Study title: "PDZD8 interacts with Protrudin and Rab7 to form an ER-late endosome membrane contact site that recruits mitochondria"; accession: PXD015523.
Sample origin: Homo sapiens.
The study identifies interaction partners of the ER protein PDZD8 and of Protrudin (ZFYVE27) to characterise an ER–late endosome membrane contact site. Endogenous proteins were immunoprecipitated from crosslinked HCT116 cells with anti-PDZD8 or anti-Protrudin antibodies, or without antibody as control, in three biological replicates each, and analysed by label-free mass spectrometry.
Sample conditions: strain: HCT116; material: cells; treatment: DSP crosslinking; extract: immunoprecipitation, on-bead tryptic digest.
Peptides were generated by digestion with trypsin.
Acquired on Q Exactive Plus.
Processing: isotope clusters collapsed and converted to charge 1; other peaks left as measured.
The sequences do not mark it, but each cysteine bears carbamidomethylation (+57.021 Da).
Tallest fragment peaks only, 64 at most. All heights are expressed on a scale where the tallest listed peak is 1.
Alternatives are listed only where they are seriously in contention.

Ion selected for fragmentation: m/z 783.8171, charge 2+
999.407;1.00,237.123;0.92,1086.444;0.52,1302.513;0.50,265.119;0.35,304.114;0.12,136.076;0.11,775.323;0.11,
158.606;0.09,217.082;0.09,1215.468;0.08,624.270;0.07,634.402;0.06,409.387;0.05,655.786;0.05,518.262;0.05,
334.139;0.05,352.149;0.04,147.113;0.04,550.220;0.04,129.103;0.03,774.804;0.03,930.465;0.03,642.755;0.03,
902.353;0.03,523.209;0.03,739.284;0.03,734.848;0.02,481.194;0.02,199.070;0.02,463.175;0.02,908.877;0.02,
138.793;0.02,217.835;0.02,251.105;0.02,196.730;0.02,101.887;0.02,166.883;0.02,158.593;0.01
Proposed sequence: TYSESPYDTDCTK
P(correct): 99%
Not ruled out: none
Calculated mass: 1565.6192 Da; Explained intensity: 88%; Cleavages seen: 9 of 12; Protein match: Coiled-coil domain-containing protein 186 (CCDC186, Q7Z3E2); Observed mass: 1565.620 Da
Ion assignments: y8 = 999.407; a2 = 237.123; y9 = 1086.444; y11 = 1302.513; b2 = 265.119; internal SES = 304.114; imm Y = 136.076; internal SE = 217.082; y10 = 1215.468; y5 = 624.270; b3-H2O = 334.139; b3 = 352.149; y1 = 147.113; b5-H2O = 550.220; y1-H2O = 129.103; p-H2O++ = 774.804; y11-H2O++ = 642.755; y7 = 902.353; y4 = 523.209; y6 = 739.284; b4 = 481.194; internal SE-H2O = 199.070; b4-H2O = 463.175; internal YS = 251.105